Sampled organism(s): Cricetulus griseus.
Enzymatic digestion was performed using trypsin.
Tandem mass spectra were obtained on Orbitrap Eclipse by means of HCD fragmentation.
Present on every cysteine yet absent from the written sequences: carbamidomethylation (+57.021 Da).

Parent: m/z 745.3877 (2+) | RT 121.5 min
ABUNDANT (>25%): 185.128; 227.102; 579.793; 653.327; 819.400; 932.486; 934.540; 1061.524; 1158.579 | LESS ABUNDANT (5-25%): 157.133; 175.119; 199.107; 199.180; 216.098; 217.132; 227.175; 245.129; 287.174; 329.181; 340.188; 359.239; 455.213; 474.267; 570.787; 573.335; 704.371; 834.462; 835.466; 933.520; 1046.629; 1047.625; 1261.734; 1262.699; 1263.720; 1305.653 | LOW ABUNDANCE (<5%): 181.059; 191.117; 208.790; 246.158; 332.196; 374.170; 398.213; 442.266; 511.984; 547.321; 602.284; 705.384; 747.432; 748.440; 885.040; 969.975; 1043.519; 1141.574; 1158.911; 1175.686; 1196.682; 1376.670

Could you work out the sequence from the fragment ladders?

The 2+ precursor at m/z 745.3877 corresponds to a neutral mass of 1488.761 Da.

y series, C-terminal residue first, counted from water plus a proton (19.018):
y1 175.119: +156.101 = R
y2 246.158: +71.039 = A
y3 359.239: +113.081 = L/I
y4 474.267: +115.028 = D
y5 573.335: +99.068 = V
y6 704.371: +131.036 = M
y7 819.400: +115.029 = D
y8 932.486: +113.086 = L/I
y9 1061.524: +129.038 = E
y10 1158.579: +97.055 = P
y11 1305.653: +147.074 = F
y12 1376.670: +71.017 = A
MH+ - last y ion: 113.10 = L/I

From the N-terminus, the b series, with one proton (1.007) as its origin:
b2 185.128: +184.121 = a gap (could be A + L/I, in either order)
b3 332.196: +147.068 = F

LAFPELDMVDLAR, calculated mass 1488.765 Da, is the peptide that was matched. The steps do not tell L from I, so the letters chosen there are not shown by the ladders.

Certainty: confident
Assignments: a2 (157.133), y1 (175.119), b2 (185.128), int. PE-CO (199.107), int. FP-CO (217.132), int. PE (227.102), int. FP (245.129), y2 (246.158), b3 (332.196), int. PEL (340.188), y3 (359.239), int. FPE (374.170), int. PELD (455.213), y4 (474.267), y10-H2O 2+ (570.787), y5 (573.335), y10 2+ (579.793), y11 2+ (653.327), y6 (704.371), y7 (819.400), y8 (932.486), y9-H2O (1043.519), y9 (1061.524), y10 (1158.579), y11 (1305.653), y12 (1376.670)
Another precursor seems to contribute: LISQIVSSITASLR [z=2] - b2 (227.175), b4 (442.266), y5 (547.321), y7 (747.432), y8 (834.462)